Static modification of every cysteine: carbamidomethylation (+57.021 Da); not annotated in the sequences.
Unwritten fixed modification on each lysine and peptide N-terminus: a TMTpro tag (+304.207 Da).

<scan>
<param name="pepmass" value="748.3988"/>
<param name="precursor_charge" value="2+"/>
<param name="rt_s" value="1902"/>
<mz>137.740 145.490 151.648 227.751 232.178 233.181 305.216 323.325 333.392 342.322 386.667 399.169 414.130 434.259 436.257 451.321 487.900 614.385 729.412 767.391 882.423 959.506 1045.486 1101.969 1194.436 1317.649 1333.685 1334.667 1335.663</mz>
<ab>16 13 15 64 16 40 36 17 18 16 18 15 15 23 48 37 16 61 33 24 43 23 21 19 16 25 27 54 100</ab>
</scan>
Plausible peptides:
1) MTTEDYK: 0.99
Chemical formula: C53[13C]14H108N10[15N]4O21S | Precursor mass error: -3.7 ppm | Share of listed intensity explained: 38% | Backbone bonds with an ion: 5 of 6 | From protein: Zinc finger protein 185 (ZNF185, O15231) | Protein positions: 136-142 | Measured neutral mass: 1494.783 Da | Residues whose order the peaks leave open: T3-E4
Fragment annotation:
* 451.32 = y1 +K
* 614.39 = y2 +Y
* 729.41 = y3 +D
* 959.51 = y5 +TE
* 436.26 = b1 +M
* 767.39 = b4 +TTE
* 882.42 = b5 +D
* 1045.49 = b6 +Y
* 305.22 = cleaved tag

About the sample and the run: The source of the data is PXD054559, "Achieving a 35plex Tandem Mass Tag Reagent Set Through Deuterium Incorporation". Organism of origin: Homo sapiens. Experimental condition: material: cells. Proteins were digested with trypsin. Fragmentation method: HCD.